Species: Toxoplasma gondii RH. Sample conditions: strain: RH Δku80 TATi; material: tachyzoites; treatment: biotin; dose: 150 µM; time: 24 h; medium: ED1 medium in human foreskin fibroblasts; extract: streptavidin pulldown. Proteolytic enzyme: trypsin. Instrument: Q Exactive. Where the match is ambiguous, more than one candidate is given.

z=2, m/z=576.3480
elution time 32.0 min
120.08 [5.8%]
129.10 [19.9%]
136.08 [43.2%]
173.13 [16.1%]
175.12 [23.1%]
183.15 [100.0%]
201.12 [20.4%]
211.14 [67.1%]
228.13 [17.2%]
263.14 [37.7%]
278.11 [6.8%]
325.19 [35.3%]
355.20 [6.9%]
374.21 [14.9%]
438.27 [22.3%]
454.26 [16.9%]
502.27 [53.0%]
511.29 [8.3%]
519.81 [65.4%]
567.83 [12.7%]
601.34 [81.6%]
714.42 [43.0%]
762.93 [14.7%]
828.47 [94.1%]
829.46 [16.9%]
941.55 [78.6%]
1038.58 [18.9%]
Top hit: LPLNLVQAQR 0.99
Monoisotopic mass: 1150.6822 Da | Matched intensity: 76% | Bond coverage: 8 of 9 | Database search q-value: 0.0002 | Protein match: 6-phosphogluconate dehydrogenase, decarboxylating (BN1205_069740, B9Q3G7) | Species: Toxoplasma gondii | Residues whose order the peaks leave open: A8-Q9
Peak annotations: 175.12: y1; 374.21: y3; 502.27: y4; 601.34: y5; 714.42: y6; 828.47: y7; 941.55: y8; 519.81: y9 2+; 211.14: b2; 438.27: b4; 511.29: y9-NH3 2+; 183.15: a2; 567.83: precursor-NH3 2+; 228.13: int LN; 325.19: int PLN